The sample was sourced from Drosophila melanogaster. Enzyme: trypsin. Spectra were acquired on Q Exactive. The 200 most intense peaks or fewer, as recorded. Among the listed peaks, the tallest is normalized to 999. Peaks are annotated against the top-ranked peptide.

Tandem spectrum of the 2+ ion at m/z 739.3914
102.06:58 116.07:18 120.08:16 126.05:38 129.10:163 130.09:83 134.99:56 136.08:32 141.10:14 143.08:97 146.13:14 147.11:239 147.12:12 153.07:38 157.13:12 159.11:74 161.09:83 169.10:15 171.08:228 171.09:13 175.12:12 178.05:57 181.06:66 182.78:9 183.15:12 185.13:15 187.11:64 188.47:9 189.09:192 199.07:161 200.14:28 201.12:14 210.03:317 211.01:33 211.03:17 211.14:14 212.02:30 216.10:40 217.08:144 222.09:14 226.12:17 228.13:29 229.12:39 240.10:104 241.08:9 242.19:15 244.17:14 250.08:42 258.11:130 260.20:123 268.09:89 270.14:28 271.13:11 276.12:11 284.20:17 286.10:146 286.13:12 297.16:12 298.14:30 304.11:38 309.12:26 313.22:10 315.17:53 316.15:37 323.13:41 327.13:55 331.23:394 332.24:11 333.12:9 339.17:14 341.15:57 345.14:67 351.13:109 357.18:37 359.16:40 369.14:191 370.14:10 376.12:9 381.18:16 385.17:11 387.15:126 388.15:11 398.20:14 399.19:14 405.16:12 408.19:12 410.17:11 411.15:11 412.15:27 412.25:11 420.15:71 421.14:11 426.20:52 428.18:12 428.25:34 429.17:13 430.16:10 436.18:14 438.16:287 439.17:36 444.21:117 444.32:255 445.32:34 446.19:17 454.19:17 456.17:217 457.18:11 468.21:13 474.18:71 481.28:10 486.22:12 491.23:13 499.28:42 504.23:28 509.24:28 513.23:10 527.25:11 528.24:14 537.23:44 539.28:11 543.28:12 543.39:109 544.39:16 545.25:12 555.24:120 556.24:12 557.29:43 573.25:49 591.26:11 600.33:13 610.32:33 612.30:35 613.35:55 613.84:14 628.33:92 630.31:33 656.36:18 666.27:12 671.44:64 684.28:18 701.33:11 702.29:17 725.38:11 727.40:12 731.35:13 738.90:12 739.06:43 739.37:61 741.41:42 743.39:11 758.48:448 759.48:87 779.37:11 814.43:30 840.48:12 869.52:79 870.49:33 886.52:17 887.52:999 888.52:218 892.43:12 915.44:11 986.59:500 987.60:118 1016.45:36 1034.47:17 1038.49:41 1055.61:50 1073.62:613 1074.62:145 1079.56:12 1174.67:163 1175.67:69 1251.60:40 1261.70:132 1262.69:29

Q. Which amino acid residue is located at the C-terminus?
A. K (lysine).

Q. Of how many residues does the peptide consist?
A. Residue count: 14.

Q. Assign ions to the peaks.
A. 147.11 y1 +K | 260.20 y2 +L | 331.23 y3 +A | 444.32 y4 +I | 543.39 y5 +V | 671.44 y6 +Q | 758.48 y7 +S | 887.52 y8 +E | 986.59 y9 +V | 1073.62 y10 +S | 1174.67 y11 +T | 1261.70 y12 +S | 217.08 b2 +ES | 304.11 b3 +S | 405.16 b4 +T | 591.26 b6 +SV | 1034.47 b10 | 129.10 y1-H2O | 130.09 y1-NH3 | 242.19 y2-H2O | 313.22 y3-H2O | 869.52 y8-H2O | 870.49 y8-NH3 | 1055.61 y10-H2O | 199.07 b2-H2O | 286.10 b3-H2O | 387.15 b4-H2O | 474.18 b5-H2O | 573.25 b6-H2O | 702.29 b7-H2O | 1016.45 b10-H2O | 102.06 a1 | 189.09 a2 | 276.12 a3 | 157.13 IA-CO internal | 159.11 SV-CO internal | 169.10 SV-H2O internal | 185.13 IA internal | 187.11 SV internal | 200.14 QV-CO internal | 201.12 VE-CO internal | 216.10 SQ internal | 228.13 QV internal | 229.12 VE internal | 284.20 VIA internal | 297.16 SQV-H2O internal | 298.14 SVE-H2O internal | 315.17 SQV internal | 316.15 SVE internal | 327.13 ESQ-H2O internal | 345.14 ESQ internal | 428.25 SQVI internal | 444.21 VESQ internal | 332.24 y3 isotope | 388.15 b4-H2O isotope | 445.32 y4 isotope | 544.39 y5 isotope | 759.48 y7 isotope | 888.52 y8 isotope | 987.60 y9 isotope | 1074.62 y10 isotope | 1175.67 y11 isotope

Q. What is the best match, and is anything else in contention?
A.
1) ESSTSVESQVIALK, probability 99%

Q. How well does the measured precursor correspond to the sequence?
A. Theoretical m/z 739.3909; mass error +0.7 ppm.